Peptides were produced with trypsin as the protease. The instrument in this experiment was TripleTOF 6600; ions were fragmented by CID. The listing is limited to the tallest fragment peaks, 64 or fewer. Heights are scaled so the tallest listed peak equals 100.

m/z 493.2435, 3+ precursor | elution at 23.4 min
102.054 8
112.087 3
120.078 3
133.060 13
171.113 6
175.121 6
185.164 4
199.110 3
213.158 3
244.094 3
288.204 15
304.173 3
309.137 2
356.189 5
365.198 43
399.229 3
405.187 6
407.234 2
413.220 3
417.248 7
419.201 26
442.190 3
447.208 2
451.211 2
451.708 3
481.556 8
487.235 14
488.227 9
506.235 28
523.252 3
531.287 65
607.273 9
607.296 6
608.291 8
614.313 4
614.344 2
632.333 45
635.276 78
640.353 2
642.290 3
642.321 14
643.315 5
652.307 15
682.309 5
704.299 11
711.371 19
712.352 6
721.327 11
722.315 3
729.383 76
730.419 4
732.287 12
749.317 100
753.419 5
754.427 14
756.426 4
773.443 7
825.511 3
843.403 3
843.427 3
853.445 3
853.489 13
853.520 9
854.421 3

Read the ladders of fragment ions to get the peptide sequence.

A precursor at m/z 493.2435 with charge 3+ means a neutral mass of 1476.709 Da.

We read the y series from the C-terminus, starting from water plus a proton (19.018):
y1 175.121: +156.103 = R
y2 288.204: +113.083 = L/I
y3 417.248: +129.044 = E
y4 531.287: +114.039 = N
y5 632.333: +101.046 = T
y6 729.383: +97.050 = P
y7 843.427: +114.044 = N
The last y ion falls 634.29 short of MH+, which corresponds to a gap of unknown composition

b series (read from the N-terminus; start 1.007, a proton):
b2 304.173: +303.166 = a mass that would fit F + R
b3 419.201: +115.028 = D
b4 506.235: +87.034 = S
b5 635.276: +129.041 = E
b6 749.317: +114.041 = N

Putting the steps together: (303.166 Da)DSENPTNELR. This is not a full sequence. Leu and Ile weigh the same, so both are written L.

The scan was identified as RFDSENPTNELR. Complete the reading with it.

The gap of 303.166 is RF, calculated 303.170.
Total: 1476.696 Da calculated, 1476.709 Da from the precursor.

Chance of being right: 99%
Peak assignments: {"y1": 175.121, "y2": 288.204, "y3": 417.248, "y4": 531.287, "y5": 632.333, "y6": 729.383, "y6++": 365.198, "y7": 843.427, "b2": 304.173, "b3": 419.201, "b4": 506.235, "b5": 635.276, "b6": 749.317, "y3-H2O": 399.229, "y6-H2O": 711.371, "y6-NH3": 712.352, "y6-H2O++": 356.189, "y7-H2O++": 413.220, "b4-H2O": 488.227, "b5-H2O++": 309.137, "b6-NH3": 732.287, "a6": 721.327, "parent-H2O+++": 487.235, "internal EN": 244.094, "internal ENPT": 442.190, "imm. E": 102.054, "imm. R-NH3": 112.087, "imm. F": 120.078}